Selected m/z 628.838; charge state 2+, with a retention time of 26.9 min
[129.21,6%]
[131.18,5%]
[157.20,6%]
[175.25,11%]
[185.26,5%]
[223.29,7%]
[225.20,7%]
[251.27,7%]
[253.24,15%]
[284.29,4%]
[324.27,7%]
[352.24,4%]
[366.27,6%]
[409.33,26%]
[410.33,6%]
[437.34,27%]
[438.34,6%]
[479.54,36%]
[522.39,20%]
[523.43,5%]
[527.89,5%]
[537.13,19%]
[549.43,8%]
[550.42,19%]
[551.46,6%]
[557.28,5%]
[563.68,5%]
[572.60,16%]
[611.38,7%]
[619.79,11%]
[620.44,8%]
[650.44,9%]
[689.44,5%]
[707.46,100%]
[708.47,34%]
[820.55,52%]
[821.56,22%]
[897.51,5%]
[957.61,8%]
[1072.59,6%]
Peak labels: 175.25 [y1], 185.26 [b2], 409.33 [a4], 437.34 [b4], 438.34 [b4 iso1], 479.54 [y9 2+], 522.39 [a5], 527.89 [y10-H2O 2+], 537.13 [y10 2+], 549.43 [y5], 550.42 [b5], 551.46 [b5 iso1], 572.60 [y11 2+], 619.79 [precursor-H2O 2+], 650.44 [y6], 689.44 [y7-H2O], 707.46 [y7], 820.55 [y8], 821.56 [y8 iso1], 957.61 [y9], 1072.59 [y10]
Call: LADHLGTSTVSR
Match probability: 0.99
Runners-up: n/a
Modified residues: none
Elemental formula: C52H89N17O19
Theoretical neutral mass: 1255.6521 Da
Intensity explained: 74%
Bond coverage: 8 of 11
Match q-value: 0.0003
Source protein: 3-hydroxyacyl-CoA dehydrogenase C-terminal domain-containing protein (Tb10.70.3190, Q38BJ2)
Protein positions: 996-1007
Species: Trypanosoma brucei
Residues whose order the peaks leave open: S8-S11

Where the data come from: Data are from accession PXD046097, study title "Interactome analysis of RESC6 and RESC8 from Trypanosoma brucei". The sample was obtained from Trypanosoma brucei. The sample: strain: procyclic form 29-13; material: mitochondrial extract; extract: streptavidin pulldown of biotinylated proteins; genotype: RESC8-TurboID, RESC14 RNAi. The proteins underwent trypsin digestion. The instrument in this experiment was Orbitrap Fusion Lumos; ions were fragmented by HCD. Expect fragment mass errors of up to 0.5 m/z.